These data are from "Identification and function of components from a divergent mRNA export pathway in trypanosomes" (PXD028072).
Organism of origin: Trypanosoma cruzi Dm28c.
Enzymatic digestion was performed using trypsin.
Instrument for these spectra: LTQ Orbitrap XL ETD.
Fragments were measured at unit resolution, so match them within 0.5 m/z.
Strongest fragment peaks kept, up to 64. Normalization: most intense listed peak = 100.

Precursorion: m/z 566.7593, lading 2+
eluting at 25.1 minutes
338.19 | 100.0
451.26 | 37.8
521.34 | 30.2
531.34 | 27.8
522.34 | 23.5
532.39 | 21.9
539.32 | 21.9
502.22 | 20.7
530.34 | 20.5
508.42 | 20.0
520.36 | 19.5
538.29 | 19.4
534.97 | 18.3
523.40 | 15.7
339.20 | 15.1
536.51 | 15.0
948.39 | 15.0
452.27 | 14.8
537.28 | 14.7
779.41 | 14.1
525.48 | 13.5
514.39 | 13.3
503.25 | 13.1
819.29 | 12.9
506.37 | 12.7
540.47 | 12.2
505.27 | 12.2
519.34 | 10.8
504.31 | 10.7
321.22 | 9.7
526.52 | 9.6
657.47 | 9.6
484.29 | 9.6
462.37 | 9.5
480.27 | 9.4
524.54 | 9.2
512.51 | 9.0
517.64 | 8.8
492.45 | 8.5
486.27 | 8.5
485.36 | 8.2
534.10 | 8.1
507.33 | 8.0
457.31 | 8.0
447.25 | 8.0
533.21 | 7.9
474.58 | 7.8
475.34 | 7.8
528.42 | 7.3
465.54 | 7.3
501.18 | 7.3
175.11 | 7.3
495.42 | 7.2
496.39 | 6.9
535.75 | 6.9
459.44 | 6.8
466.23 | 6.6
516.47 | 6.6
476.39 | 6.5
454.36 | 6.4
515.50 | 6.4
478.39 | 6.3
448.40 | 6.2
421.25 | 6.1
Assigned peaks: y4 (447.25) | y8 (819.29) | y9 (948.39) | y10++ (531.34) | b5 (486.27) | b6-H2O (539.32)
Call: ALEGDAENEGK, very likely
PTMs: none
Molecular formula: C45H73N13O21
Calculated mass: 1131.5044 Da
Mass error: -0.3 ppm
Share of listed intensity explained: 11%
Bonds covered: 5 of 10
Species: Trypanosoma cruzi
Residues whose order the peaks leave open: G4-D5, A6-E7, N8-K11